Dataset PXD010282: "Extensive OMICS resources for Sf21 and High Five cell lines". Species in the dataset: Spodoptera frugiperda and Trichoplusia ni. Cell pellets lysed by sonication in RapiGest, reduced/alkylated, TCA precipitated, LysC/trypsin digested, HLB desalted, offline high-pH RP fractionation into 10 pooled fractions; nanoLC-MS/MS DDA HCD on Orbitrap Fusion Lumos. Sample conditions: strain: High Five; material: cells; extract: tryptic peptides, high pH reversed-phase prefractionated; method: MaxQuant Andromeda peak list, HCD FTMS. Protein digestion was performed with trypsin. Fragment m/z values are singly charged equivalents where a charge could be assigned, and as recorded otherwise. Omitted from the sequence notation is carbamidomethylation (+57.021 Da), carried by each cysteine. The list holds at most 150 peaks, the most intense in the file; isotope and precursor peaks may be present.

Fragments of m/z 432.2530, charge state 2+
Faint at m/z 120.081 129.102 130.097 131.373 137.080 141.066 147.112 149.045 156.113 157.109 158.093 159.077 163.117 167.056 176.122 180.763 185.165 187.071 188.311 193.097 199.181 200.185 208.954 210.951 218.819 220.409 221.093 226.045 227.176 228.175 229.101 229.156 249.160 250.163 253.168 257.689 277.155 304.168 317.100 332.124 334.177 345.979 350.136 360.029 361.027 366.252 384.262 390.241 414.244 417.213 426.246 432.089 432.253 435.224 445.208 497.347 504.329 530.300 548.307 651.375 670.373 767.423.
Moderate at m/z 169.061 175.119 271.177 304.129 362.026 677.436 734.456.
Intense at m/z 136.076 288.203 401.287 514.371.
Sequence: EGYLIIR, probability 99%
Mods: none; Formula: C40H66N10O11; Monoisotopic mass: 862.4913 Da; Precursor mass error: +0.2 ppm; Bonds covered: 6 of 6; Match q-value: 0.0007; Source protein: Large ribosomal subunit protein mL62 (LOC113492242, A0A7E5VAW8); Organism: Trichoplusia ni; Measured neutral mass: 862.491 Da; Order taken from the database: none
Fragment assignments: y3 = 401.287 | y4 = 514.371 | y2 = 288.203 | imm(Y) = 136.076 | y1 = 175.119 | y5 = 677.436 | y6 = 734.456 | y2-NH3 = 271.177 | b2-H2O = 169.061 | internal-LI-CO = 199.181 | internal-YL-CO = 249.160 | b3-H2O = 332.124 | b2 = 187.071 | b4-H2O = 445.208 | internal-LI = 227.176 | imm(Y) iso1 = 137.080 | internal-GY-CO = 193.097 | b3 = 350.136 | internal-YL = 277.155 | y3-NH3 = 384.262 | a2 = 159.077 | y1-NH3 = 158.093 | internal-GYL = 334.177 | y4-NH3 = 497.347 | y1 iso1 = 176.122 | internal-GY = 221.093 | internal-YL-CO iso1 = 250.163 | y4(2+) = 257.689 | precursor(2+) = 432.253 | internal-YLI = 390.241 | y1-H2O = 157.109 | internal-LI-CO iso1 = 200.185